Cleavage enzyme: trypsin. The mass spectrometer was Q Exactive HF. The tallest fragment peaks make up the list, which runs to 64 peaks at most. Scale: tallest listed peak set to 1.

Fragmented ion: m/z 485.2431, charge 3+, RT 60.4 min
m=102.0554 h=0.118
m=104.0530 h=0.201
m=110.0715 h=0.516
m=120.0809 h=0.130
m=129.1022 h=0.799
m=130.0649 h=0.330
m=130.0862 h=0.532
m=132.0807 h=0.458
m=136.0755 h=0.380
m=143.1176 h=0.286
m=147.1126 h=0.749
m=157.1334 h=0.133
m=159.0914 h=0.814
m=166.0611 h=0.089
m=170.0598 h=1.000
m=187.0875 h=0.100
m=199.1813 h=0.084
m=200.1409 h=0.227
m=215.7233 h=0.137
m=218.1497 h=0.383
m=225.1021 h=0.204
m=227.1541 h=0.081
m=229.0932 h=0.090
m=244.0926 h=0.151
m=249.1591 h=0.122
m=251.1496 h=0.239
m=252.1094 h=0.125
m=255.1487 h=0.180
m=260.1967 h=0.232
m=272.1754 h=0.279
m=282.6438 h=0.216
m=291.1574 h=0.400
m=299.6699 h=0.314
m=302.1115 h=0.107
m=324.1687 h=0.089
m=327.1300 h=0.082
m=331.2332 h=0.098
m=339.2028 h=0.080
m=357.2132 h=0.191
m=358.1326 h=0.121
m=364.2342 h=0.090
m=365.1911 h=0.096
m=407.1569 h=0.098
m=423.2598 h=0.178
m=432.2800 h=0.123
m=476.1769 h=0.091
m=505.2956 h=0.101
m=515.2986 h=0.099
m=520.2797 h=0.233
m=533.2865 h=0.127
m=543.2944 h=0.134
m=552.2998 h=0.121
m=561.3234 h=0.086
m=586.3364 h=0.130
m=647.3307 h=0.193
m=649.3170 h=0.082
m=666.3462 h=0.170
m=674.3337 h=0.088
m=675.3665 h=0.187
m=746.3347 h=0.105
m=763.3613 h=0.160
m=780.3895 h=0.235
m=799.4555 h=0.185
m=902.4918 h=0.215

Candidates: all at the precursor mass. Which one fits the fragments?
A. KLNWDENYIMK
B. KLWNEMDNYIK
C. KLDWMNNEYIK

Selected: C, KLDWMNNEYIK. b and y ions matched in the spectrum: 1 for A, 3 for B and 9 for C.

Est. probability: 0.99
Peak identities:
ion	m/z
y1	147.1126
y2	260.1967
y3	423.2598
y4	552.2998
y5	666.3462
y6	780.3895
b3	357.2132
b4	543.2944
b5	674.3337
y1-H2O	129.1022
y1-NH3	130.0862
y5-NH3	649.3170
y6-NH3	763.3613
b3-H2O	339.2028
a4	515.2986
internal-NNE	358.1326
internal-NEY	407.1569
immonium E	102.0554
immonium M	104.0530
immonium Y	136.0755
immonium W	159.0914
Likely interfering peptide: WILHNLNETIAK (3+), giving y2 218.1497, y3 331.2332, y4 432.2800, y5 561.3234, y6 675.3665, y8 902.4918